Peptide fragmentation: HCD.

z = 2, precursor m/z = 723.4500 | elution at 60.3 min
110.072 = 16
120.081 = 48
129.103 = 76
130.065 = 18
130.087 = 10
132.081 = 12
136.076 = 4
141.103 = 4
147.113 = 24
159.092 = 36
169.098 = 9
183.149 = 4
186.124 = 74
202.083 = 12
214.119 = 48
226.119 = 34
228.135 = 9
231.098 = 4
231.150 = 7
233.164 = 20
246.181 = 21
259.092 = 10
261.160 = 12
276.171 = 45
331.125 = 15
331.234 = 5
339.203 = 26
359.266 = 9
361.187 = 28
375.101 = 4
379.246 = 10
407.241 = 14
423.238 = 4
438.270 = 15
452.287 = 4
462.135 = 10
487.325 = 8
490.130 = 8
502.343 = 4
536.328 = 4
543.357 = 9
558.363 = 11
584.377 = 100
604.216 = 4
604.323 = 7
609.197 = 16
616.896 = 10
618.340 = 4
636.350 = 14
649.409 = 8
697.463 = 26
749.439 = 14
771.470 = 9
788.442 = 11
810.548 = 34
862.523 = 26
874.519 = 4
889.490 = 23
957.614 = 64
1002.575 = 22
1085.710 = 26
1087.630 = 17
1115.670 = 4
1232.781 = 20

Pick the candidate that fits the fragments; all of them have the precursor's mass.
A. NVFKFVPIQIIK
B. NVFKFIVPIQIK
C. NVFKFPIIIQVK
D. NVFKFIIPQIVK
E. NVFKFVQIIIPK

Option D, NVFKFIIPQIVK. The number of matched b and y ions is 10 for A, 12 for B, 12 for C, 18 for D and 10 for E.

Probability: 99%
Matched peaks: 120.081 F immonium | 129.103 y1-H2O | 130.087 y1-NH3 | 147.113 y1 | 186.124 a2 | 214.119 b2 | 226.119 internal PQ | 233.164 internal FI-CO | 246.181 y2 | 261.160 internal FI | 276.171 internal FK | 339.203 internal IPQ | 359.266 y3 | 361.187 b3 | 423.238 internal FKF | 438.270 internal PQIV | 452.287 internal IIPQ | 487.325 y4 | 502.343 internal KFII | 536.328 internal FKFI | 543.357 y9^2+ | 584.377 y5 | 616.896 y10^2+ | 618.340 b5-H2O | 636.350 b5 | 697.463 y6 | 749.439 b6 | 810.548 y7 | 862.523 b7 | 957.614 y8 | 1085.710 y9 | 1087.630 b9 | 1232.781 y10